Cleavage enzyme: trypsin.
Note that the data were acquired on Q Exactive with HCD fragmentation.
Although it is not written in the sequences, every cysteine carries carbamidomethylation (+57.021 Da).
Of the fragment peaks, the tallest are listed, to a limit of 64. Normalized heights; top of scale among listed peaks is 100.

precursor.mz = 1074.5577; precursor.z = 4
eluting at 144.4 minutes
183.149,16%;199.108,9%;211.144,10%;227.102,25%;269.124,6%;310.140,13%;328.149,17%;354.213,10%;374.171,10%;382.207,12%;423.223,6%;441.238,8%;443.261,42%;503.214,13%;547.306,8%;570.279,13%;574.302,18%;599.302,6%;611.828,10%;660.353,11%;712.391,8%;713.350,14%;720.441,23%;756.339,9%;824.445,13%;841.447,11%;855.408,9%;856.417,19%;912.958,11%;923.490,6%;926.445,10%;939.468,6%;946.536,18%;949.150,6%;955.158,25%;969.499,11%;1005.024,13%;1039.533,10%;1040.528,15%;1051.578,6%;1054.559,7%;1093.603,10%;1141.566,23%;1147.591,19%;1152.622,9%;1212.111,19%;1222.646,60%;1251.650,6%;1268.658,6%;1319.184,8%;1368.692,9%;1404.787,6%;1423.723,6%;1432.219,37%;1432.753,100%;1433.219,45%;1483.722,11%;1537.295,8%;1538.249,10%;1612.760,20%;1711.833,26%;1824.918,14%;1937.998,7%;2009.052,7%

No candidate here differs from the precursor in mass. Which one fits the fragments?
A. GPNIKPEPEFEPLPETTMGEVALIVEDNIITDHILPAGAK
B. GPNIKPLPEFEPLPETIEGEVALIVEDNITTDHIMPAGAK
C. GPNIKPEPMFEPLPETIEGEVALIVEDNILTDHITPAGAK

(B)
In terms of matched b and y ions, the counts are 4 for A, 34 for B and 4 for C.

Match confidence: near certain
Interpreted peaks:
  183.15 internal-PL-CO
  199.11 internal-PE-CO
  211.14 internal-PL
  227.10 internal-PE
  269.12 b3
  310.14 internal-PET-H2O
  328.15 internal-PET
  354.21 a4
  374.17 internal-PEF
  382.21 b4
  441.24 internal-LPET
  443.26 y5
  503.21 internal-PEFE
  547.31 b10++
  570.28 internal-PETIE
  574.30 y6
  611.83 b11++
  660.35 b12++
  713.35 internal-PLPEFE
  720.44 b7
  824.45 y8
  856.42 y16++
  912.96 y17++
  939.47 y9
  946.54 b9
  955.16 y27+++
  969.50 y18++
  1005.02 y19++
  1040.53 y10
  1054.56 y20++
  1093.60 b10
  1141.57 y11
  1147.59 y22++
  1212.11 y23++
  1222.65 b11
  1268.66 y24++
  1319.18 y25++
  1368.69 y13
  1423.72 y27-NH3++
  1432.22 y27++
  1483.72 y14
  1537.30 y29++
  1612.76 y15
  1711.83 y16
  1824.92 y17
  1938.00 y18
  2009.05 y19